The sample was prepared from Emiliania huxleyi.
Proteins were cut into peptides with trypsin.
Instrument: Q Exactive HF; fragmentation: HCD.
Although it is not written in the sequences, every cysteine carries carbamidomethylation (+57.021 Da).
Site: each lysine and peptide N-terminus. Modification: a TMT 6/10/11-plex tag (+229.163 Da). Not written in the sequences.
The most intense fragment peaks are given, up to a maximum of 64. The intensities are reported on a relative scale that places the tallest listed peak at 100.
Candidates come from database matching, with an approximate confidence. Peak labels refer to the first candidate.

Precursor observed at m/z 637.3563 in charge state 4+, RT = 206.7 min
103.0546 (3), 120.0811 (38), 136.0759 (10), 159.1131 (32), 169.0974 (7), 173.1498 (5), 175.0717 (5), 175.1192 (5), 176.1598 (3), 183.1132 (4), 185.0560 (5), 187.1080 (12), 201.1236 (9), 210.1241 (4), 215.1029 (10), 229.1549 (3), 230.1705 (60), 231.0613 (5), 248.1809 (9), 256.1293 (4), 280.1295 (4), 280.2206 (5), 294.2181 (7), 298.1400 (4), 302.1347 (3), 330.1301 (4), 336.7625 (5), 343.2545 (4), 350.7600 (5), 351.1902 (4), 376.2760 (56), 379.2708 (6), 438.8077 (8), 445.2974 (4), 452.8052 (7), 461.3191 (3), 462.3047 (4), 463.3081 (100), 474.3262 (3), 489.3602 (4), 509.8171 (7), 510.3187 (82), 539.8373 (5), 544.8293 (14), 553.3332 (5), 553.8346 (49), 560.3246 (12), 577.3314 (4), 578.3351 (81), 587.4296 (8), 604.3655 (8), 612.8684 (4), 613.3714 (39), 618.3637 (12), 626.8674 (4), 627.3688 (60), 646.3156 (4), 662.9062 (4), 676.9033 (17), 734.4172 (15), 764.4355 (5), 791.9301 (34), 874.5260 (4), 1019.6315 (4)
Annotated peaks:
| m/z | ion |
|---|---|
| 120.0811 | imm. F |
| 159.1131 | internal-SV-CO |
| 169.0974 | internal-SV-H2O |
| 175.0717 | internal-SS |
| 183.1132 | internal-LS-H2O |
| 187.1080 | internal-SV |
| 201.1236 | internal-LS |
| 215.1029 | internal-VD |
| 230.1705 | tag ion |
| 231.0613 | internal-DD |
| 294.2181 | b1++ |
| 302.1347 | internal-SVD |
| 330.1301 | internal-VDD |
| 350.7600 | b2++ |
| 376.2760 | y1 |
| 379.2708 | b3++ |
| 445.2974 | y2-H2O |
| 452.8052 | b4++ |
| 463.3081 | y2 |
| 510.3187 | b5++ |
| 544.8293 | b6-H2O++ |
| 553.8346 | b6++ |
| 560.3246 | y3-H2O |
| 578.3351 | y3 |
| 587.4296 | b1 |
| 618.3637 | b7-H2O++ |
| 627.3688 | b7++ |
| 676.9033 | b8++ |
| 734.4172 | b9++ |
| 764.4355 | y5 |
| 791.9301 | b10++ |
| 1019.6315 | b5 |
Best match: KIGFDSFVDDLSSVDSK, 0.99
Modifications: only the fixed ones | Formula: C106[13C]12H187N22[15N]3O36 | Calculated mass: 2545.3884 Da | Mass error: +3.0 ppm | Explained intensity: 80% | Bonds covered: 14 of 16 | Measured neutral mass: 2545.396 Da | Residues the ladder does not order: L11-S12, S13-V14